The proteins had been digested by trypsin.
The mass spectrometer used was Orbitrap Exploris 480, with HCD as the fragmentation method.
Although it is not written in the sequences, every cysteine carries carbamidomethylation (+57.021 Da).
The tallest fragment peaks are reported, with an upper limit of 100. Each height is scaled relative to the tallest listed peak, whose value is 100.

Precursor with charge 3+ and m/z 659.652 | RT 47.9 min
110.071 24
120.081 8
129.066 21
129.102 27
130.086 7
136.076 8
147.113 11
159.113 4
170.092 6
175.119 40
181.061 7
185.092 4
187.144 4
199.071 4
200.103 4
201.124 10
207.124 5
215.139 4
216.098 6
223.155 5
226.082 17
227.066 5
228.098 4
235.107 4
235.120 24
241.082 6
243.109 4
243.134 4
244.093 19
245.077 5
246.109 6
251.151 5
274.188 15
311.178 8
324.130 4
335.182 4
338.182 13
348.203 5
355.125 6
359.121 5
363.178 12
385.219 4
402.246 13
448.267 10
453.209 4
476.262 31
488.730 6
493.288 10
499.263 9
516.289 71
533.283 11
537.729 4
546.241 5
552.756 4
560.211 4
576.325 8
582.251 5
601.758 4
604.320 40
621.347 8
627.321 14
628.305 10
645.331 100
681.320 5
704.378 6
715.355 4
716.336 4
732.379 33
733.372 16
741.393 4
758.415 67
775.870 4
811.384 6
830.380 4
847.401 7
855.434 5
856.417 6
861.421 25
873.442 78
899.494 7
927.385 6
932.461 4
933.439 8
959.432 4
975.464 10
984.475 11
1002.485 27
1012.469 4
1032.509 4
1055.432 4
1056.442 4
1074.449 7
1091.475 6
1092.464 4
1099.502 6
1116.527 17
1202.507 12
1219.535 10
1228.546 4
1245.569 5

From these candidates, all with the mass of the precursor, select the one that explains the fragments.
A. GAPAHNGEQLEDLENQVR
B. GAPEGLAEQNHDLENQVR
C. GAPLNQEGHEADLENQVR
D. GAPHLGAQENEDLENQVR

Chosen: D (GAPHLGAQENEDLENQVR). The b and y ions that match come to 13 for A, 10 for B, 10 for C and 20 for D.

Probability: 99%
Marked peaks: 175.119 [y1 +R], 274.188 [y2 +V], 402.246 [y3 +Q], 516.289 [y4 +N], 645.331 [y5 +E], 758.415 [y6 +L], 873.442 [y7 +D], 1002.485 [y8 +E], 1116.527 [y9 +N], 1245.569 [y10 +E], 129.066 [b2 +GA], 363.178 [b4 +PH], 476.262 [b5 +L], 533.283 [b6 +G], 604.320 [b7 +A], 732.379 [b8 +Q], 861.421 [b9 +E], 975.464 [b10 +N], 552.756 [b11 2+ +E], 1219.535 [b12 +D], 385.219 [y3-NH3], 499.263 [y4-NH3], 627.321 [y5-H2O], 628.305 [y5-NH3], 741.393 [y6-NH3], 855.434 [y7-H2O], 856.417 [y7-NH3], 984.475 [y8-H2O], 1099.502 [y9-NH3], 1228.546 [y10-NH3], 715.355 [b8-NH3], 1202.507 [b12-NH3], 601.758 [b12-NH3 2+], 335.182 [a4], 448.267 [a5], 576.325 [a7], 200.103 [int. AQ], 207.124 [int. PH-CO], 215.139 [int. LE-CO], 216.098 [int. EN-CO], 223.155 [int. HL-CO], 226.082 [int. EN-H2O], 227.066 [int. ED-H2O], 235.120 [int. PH], 243.109 [int. NQ], 243.134 [int. LE], 244.093 [int. EN], 245.077 [int. ED], 251.151 [int. HL], 348.203 [int. PHL], 359.121 [int. NED], 110.071 [immonium H]